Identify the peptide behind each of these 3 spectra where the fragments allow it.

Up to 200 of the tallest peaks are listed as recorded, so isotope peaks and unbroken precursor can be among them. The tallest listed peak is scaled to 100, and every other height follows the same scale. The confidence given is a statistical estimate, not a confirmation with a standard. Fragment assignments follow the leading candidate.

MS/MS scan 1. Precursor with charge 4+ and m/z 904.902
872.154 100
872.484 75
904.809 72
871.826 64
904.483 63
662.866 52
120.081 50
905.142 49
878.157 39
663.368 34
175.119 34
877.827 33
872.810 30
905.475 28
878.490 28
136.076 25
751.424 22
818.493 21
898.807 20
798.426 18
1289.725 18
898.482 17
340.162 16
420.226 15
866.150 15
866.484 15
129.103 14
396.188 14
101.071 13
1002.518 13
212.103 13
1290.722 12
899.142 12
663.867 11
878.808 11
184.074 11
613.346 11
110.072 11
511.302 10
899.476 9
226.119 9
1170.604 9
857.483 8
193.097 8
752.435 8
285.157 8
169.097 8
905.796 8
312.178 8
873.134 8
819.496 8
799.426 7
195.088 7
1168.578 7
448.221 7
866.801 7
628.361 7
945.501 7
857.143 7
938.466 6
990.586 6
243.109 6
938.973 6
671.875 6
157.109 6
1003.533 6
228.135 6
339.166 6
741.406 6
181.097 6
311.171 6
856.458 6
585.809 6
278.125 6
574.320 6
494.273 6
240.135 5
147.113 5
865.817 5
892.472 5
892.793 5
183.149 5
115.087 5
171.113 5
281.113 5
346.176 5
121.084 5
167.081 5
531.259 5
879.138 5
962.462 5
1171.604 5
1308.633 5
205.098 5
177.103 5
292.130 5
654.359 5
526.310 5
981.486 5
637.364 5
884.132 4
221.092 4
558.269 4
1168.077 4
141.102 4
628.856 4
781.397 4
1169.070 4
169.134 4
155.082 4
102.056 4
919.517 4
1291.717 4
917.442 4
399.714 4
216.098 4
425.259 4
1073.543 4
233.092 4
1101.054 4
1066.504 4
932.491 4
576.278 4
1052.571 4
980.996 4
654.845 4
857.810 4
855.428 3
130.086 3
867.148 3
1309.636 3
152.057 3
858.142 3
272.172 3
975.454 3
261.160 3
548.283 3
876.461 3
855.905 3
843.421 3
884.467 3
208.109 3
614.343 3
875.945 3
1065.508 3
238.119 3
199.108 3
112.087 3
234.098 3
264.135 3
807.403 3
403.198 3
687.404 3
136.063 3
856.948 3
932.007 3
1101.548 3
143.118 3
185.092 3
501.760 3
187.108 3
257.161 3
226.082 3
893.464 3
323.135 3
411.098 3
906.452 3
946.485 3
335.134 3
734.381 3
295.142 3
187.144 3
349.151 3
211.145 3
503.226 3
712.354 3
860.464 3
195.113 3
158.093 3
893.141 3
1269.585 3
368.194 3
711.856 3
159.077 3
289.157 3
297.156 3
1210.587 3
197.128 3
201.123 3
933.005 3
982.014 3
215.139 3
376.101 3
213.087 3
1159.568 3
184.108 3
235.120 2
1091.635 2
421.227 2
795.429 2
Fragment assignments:
imm. Q 101.071
imm. H 110.072
imm. R-NH3 112.087
imm. F 120.081
imm. F isotope 121.084
imm. Y 136.076
y1-H2O 157.109
y1-NH3 158.093
y1 175.119
PAG internal 226.119
b3 228.135
a4 257.161
b4 285.157
GYA internal 292.130
PQA internal 297.156
y2 312.178
QPN internal 340.162
GYQ internal 349.151
y7 2+ 399.714
a5 420.226
a5 isotope 421.227
y3 425.259
b5 448.221
y9 2+ 501.760
YQPN internal 503.226
y4 526.310
a6 548.283
b6-H2O 558.269
b6 576.278
y11 2+ 585.809
y5 613.346
y6 741.406
y7-NH3 781.397
y7 798.426
y7 isotope 799.426
y8 945.501
y19-NH3 2+ 962.462
y9 1002.518
y10 1073.543
y11 1170.604
y11 isotope 1171.604
Ranked matches:
- GGLGYQPNQYGM[Oxidation]S[Phospho]PQAPHGYASSPAGFGQSTLHR via the M+2 peak - 30%
- GGLGYQPNQYGM[Oxidation]SPQAPHGYASS[Phospho]PAGFGQSTLHR via the M+2 peak - 25%
- GGLGYQPNQYGM[Oxidation]SPQAPHGY[Phospho]ASSPAGFGQSTLHR via the M+2 peak - 15%
- GGLGYQPNQYGM[Oxidation]SPQAPHGYAS[Phospho]SPAGFGQSTLHR via the M+2 peak - 10%

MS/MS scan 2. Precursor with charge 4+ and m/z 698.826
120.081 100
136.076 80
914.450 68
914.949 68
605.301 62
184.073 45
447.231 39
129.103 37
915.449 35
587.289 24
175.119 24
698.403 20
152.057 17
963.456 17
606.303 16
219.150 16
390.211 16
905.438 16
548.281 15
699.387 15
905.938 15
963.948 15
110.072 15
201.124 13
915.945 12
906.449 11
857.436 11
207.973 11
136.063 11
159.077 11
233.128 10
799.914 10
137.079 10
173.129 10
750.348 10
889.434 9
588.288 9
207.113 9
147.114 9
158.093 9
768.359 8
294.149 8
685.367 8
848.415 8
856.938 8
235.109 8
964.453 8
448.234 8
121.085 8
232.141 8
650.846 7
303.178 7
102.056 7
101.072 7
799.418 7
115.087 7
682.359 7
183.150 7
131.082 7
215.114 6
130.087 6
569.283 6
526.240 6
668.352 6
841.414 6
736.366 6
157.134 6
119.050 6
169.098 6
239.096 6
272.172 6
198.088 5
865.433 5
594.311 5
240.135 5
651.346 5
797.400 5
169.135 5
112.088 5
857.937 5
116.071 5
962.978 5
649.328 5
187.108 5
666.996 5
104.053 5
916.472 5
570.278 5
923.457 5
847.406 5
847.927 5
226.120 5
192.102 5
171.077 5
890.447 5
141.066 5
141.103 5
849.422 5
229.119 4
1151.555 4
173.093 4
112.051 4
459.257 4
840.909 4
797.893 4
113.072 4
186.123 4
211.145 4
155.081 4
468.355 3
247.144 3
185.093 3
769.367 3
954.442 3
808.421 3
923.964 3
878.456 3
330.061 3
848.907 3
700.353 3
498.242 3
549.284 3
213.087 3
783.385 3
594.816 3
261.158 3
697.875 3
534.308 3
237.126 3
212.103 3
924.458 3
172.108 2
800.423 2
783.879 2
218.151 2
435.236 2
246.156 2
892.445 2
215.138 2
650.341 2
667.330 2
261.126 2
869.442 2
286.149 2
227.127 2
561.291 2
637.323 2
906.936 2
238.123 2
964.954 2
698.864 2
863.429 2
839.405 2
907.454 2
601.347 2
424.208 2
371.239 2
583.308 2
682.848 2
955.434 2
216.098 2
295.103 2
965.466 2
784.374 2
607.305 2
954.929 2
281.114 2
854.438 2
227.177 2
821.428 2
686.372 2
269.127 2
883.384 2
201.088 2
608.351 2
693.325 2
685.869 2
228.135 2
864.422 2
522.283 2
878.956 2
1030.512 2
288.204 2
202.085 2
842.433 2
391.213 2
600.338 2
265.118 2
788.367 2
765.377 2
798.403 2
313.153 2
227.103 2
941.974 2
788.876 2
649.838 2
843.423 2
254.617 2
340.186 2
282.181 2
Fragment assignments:
imm. E 102.056
imm. R-NH3 112.088
imm. F 120.081
imm. F isotope 121.085
GT-CO internal 131.082
imm. Y 136.076
imm. Y isotope 137.079
GT-H2O internal 141.066
PA-CO internal 141.103
y1-NH3 158.093
GT internal 159.077
PA internal 169.098
y1 175.119
DP-CO internal 185.093
GTG-H2O internal 198.088
LD-CO internal 201.124
a2 207.113
DP internal 213.087
y2-NH3 215.114
GTG internal 216.098
LD internal 229.119
y2 232.141
PY-CO internal 233.128
b2 235.109
PY internal 261.126
y3-NH3 286.149
y7-H2O 2+ 294.149
y3 303.178
y4 390.211
y4 isotope 391.213
y9-H2O 2+ 424.208
y5 447.231
y5 isotope 448.234
y6 548.281
y6 isotope 549.284
y7-H2O 587.289
y7-H2O isotope 588.288
b10 2+ 594.311
b10 2+ isotope 594.816
y7 605.301
y7 isotope 606.303
y7 2nd isotope 607.305
b11 2+ 650.846
b11 2+ isotope 651.346
b12-H3PO4 2+ 685.367
b12-H3PO4 2+ isotope 685.869
b12-H3PO4 2+ 2nd isotope 686.372
y8-H2O 750.348
y8 768.359
y8 isotope 769.367
b14-H3PO4 2+ 799.418
b14-H3PO4 2+ isotope 799.914
b14-H3PO4 2+ 2nd isotope 800.423
b14-H2O 2+ 839.405
y9-H2O 847.406
b14 2+ 848.415
b15-H3PO4 2+ 856.938
b15-H3PO4 2+ isotope 857.436
b15-H3PO4 2+ 2nd isotope 857.937
b7 863.429
b16-H3PO4 2+ 914.450
b16-H3PO4 2+ isotope 914.949
b16-H3PO4 2+ 2nd isotope 915.449
b16-H3PO4 2+ 3rd isotope 915.945
b16-H2O 2+ 954.442
b16-NH3 2+ 954.929
b16-NH3 2+ isotope 955.434
b17-H3PO4 2+ 962.978
Ranked matches:
- FSTELERPARLS[Phospho]LDDDPYGTGSAGR via the M+2 peak - 80%
- FST[Phospho]ELERPARLSLDDDPYGTGSAGR via the M+2 peak - 15%
From protein: ubiquitinyl hydrolase 1 (NCU01180, Q1K856)

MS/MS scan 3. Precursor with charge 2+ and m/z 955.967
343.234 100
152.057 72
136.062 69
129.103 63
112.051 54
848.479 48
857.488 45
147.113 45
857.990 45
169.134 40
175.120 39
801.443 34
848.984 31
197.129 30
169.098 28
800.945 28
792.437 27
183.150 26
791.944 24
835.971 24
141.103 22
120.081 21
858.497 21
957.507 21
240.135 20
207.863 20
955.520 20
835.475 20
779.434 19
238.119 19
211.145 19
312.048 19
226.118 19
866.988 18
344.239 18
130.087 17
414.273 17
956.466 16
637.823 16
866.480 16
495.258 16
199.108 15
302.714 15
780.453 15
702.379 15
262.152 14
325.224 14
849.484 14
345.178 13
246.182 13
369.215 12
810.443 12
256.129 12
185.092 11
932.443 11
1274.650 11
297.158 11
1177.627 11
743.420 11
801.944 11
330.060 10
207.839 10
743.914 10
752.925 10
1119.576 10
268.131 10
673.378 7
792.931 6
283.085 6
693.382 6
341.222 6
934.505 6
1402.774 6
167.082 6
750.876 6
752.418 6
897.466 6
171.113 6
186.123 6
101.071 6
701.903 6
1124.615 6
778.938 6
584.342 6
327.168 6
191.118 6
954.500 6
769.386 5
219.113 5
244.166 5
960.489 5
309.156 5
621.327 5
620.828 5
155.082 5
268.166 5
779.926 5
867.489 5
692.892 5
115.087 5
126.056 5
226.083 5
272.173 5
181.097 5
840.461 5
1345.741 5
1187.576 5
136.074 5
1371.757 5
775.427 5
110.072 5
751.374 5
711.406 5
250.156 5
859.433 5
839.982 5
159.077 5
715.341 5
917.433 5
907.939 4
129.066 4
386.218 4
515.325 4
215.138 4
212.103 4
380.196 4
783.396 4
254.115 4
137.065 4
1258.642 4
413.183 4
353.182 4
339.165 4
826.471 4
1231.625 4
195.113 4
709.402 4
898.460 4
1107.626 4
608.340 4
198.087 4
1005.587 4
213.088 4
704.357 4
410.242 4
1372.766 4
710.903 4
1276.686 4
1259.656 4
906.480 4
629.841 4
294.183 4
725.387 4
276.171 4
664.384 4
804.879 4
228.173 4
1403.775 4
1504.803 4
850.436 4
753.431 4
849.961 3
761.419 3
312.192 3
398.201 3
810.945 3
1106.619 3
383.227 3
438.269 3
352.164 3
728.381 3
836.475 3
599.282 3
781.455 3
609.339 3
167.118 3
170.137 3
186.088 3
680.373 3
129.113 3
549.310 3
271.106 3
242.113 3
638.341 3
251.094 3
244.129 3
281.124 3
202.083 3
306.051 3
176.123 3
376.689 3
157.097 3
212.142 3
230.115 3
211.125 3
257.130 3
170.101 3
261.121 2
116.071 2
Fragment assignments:
y1-H2O 129.103
imm. R 129.113
y1-NH3 130.087
y1 147.113
a2 183.150
b2 211.145
y2-H2O 228.173
y2 246.182
b3-H2O 294.183
b3 312.192
y3-H2O 325.224
a4 341.222
y3 343.234
y3 isotope 344.239
b4 369.215
y4 414.273
y6-H3PO4 584.342
b7 608.340
b7 isotope 609.339
precursor-H3PO4 2+ 906.480
b10-H3PO4 934.505
Ranked matches:
- IPTGPAAT[Phospho]SRPVST[Phospho]APVK via the M+1 peak - 25%
- IPTGPAAT[Phospho]SRPVS[Phospho]TAPVK via the M+1 peak - 25%
- IPTGPAATS[Phospho]RPVST[Phospho]APVK via the M+1 peak - 20%
- IPTGPAATS[Phospho]RPVS[Phospho]TAPVK via the M+1 peak - 20%
From protein: GYF domain-containing protein (NCU09657, Q7S266)

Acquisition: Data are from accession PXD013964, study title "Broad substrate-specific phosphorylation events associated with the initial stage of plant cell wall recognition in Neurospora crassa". Sample organism: Neurospora crassa. The protease used was trypsin. For these measurements the instrument was Q Exactive.